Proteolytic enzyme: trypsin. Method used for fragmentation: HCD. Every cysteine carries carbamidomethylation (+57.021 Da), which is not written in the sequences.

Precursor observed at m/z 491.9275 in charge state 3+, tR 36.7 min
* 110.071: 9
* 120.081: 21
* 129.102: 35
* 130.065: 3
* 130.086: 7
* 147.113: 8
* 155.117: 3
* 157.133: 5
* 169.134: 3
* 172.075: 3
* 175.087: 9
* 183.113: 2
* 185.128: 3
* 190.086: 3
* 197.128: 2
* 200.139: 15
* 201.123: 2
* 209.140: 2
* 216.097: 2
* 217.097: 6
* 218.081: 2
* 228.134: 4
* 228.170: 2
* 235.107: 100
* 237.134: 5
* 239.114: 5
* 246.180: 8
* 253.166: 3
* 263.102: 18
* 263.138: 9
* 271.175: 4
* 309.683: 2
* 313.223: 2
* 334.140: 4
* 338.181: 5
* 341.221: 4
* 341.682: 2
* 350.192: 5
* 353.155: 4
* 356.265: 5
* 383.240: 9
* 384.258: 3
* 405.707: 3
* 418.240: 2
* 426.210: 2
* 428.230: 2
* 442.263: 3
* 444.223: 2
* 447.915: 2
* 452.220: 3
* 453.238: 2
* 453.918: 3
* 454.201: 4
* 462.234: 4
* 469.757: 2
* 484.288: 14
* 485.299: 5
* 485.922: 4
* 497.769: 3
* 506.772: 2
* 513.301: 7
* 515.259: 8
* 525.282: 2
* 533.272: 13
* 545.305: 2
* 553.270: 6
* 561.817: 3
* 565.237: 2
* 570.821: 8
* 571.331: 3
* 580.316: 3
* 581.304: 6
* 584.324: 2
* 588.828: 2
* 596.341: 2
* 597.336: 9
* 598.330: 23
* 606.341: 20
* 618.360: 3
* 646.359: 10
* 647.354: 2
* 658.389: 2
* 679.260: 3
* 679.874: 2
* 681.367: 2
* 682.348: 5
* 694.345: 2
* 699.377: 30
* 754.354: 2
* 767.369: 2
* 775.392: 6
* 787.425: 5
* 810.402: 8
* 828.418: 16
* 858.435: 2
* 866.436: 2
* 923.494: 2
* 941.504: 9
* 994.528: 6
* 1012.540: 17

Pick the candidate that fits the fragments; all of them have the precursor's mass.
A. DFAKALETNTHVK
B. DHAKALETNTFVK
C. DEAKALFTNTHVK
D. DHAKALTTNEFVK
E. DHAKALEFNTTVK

DFAKALETNTHVK, choice A. Match counts for b and y ions: 20 for A, 6 for B, 9 for C, 5 for D and 4 for E.

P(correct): 99%
Fragment matches: 110.071 is imm H, 120.081 is imm F, 129.102 is y1-H2O, 130.086 is y1-NH3, 147.113 is y1, 157.133 is internal AL-CO, 185.128 is internal AL, 200.139 is internal AK, 209.140 is internal HV-CO, 216.097 is internal TN, 228.170 is y2-H2O, 235.107 is a2, 237.134 is internal HV, 239.114 is internal TH, 246.180 is y2, 263.102 is b2, 271.175 is internal AKA, 313.223 is internal KAL, 334.140 is b3, 338.181 is internal THV, 341.682 is y6-NH3++, 350.192 is y6++, 353.155 is internal NTH, 383.240 is y3, 384.258 is internal AKAL, 405.707 is y7-H2O++, 442.263 is internal KALE, 444.223 is b4-H2O, 454.201 is internal TNTH, 462.234 is b4, 484.288 is y4, 485.922 is precursor-H2O+++, 497.769 is y9-H2O++, 506.772 is y9++, 515.259 is b5-H2O, 533.272 is b5, 561.817 is y10-H2O++, 570.821 is y10++, 580.316 is y5-H2O, 581.304 is y5-NH3, 597.336 is y11-H2O++, 598.330 is y5, 606.341 is y11++, 618.360 is a6, 646.359 is b6, 679.874 is y12++, 681.367 is y6-H2O, 682.348 is y6-NH3, 699.377 is y6, 775.392 is b7, 810.402 is y7-H2O, 828.418 is y7, 858.435 is b8-H2O, 923.494 is y8-H2O, 941.504 is y8, 994.528 is y9-H2O, 1012.540 is y9